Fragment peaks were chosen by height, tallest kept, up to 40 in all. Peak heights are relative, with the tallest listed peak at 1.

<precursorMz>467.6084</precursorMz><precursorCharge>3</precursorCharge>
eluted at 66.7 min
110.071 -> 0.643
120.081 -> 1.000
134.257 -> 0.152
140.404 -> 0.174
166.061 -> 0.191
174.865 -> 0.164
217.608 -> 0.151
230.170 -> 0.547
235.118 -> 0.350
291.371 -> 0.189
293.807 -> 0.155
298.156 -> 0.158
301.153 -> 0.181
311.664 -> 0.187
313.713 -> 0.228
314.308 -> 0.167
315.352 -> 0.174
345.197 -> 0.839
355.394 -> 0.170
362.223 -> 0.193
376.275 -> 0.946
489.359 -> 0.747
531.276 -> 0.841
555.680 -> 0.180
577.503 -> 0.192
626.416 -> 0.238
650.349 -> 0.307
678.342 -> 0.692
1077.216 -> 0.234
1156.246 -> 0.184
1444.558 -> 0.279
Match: (tmt)-DWFPHIK(tmt) (confidence 98%)
Chemical formula: C63[13C]8H103N13[15N]2O14 | Monoisotopic mass: 1399.8018 Da | Mass error: +1.1 ppm | Source protein: Disco interacting C (DIP2C, G1STV8) | Species: Oryctolagus cuniculus | Residues the ladder does not order: none
What each peak is:
* 376.275 = y1
* 489.359 = y2
* 626.416 = y3
* 313.713 = y3^2+
* 345.197 = b1
* 531.276 = b2
* 678.342 = b3
* 650.349 = a3
* 235.118 = PH internal
* 110.071 = immonium H
* 120.081 = immonium F
* 230.170 = whole tag

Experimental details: The sample derives from Oryctolagus cuniculus. LV myocardium lysed in SDC/urea, TCEP/MMTS, acetone precipitation, Lys-C/trypsin digestion, TMT 10-plex labelling and pooling, high-pH reversed-phase fractionation, microflow (HALO C18, 1 mm) or nanoflow LC on Q Exactive Plus, positive mode MS2. Recorded for this sample: strain: New Zealand White; material: left ventricular myocardium; tmt channels: daunorubicin-treated and saline control, 3 animals each. Proteins were proteolysed with trypsin. The fragmentation method was HCD.